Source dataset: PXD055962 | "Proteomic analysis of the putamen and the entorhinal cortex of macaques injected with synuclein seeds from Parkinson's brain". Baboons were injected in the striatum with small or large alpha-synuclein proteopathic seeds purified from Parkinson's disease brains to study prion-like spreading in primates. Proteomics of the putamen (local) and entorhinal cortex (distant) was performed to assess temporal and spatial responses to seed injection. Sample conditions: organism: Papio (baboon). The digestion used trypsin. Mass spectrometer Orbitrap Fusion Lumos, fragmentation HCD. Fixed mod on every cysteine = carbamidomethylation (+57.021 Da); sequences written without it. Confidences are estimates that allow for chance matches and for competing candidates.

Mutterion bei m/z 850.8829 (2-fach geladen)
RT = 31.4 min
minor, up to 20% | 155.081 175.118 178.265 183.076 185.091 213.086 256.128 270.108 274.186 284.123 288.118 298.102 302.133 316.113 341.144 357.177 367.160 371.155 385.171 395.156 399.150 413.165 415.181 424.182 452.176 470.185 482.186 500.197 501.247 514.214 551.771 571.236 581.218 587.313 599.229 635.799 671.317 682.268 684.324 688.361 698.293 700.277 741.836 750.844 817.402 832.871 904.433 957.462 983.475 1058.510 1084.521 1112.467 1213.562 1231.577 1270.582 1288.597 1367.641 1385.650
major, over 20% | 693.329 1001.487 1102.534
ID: EADPGETPSETPSEVR
Certainty: 0.99
Close rivals: -
Modified residues: none
Elemental formula: C69H109N19O31
Matched intensity: 90%
Backbone bonds with an ion: 12 of 15
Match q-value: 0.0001
Identified fragments:
| m/z | ion |
|---|---|
| 175.118 | y1 +R |
| 274.186 | y2 +V |
| 587.313 | y5 +PSE |
| 688.361 | y6 +T |
| 817.402 | y7 +E |
| 904.433 | y8 +S |
| 1001.487 | y9 +P |
| 501.247 | y9(2+) |
| 1102.534 | y10 +T |
| 551.771 | y10(2+) |
| 1231.577 | y11 +E |
| 1288.597 | y12 +G |
| 1385.650 | y13 +P |
| 693.329 | y13(2+) |
| 750.844 | y14(2+) +D |
| 316.113 | b3 +EAD |
| 413.165 | b4 +P |
| 470.185 | b5 +G |
| 599.229 | b6 +E |
| 700.277 | b7 +T |
| 983.475 | y9-H2O |
| 1084.521 | y10-H2O |
| 1213.562 | y11-H2O |
| 1270.582 | y12-H2O |
| 635.799 | y12-H2O(2+) |
| 1367.641 | y13-H2O |
| 684.324 | y13-H2O(2+) |
| 741.836 | y14-H2O(2+) |
| 183.076 | b2-H2O |
| 298.102 | b3-H2O |
| 395.156 | b4-H2O |
| 452.176 | b5-H2O |
| 581.218 | b6-H2O |
| 682.268 | b7-H2O |
| 288.118 | a3 |
| 385.171 | a4 |
| 571.236 | a6 |
| 155.081 | PG internal |
| 185.091 | PS internal |
| 213.086 | DP internal |
| 270.108 | DPG internal |
| 284.123 | ADP internal |
| 341.144 | ADPG internal |
| 399.150 | DPGE internal |
| 415.181 | ETPS internal |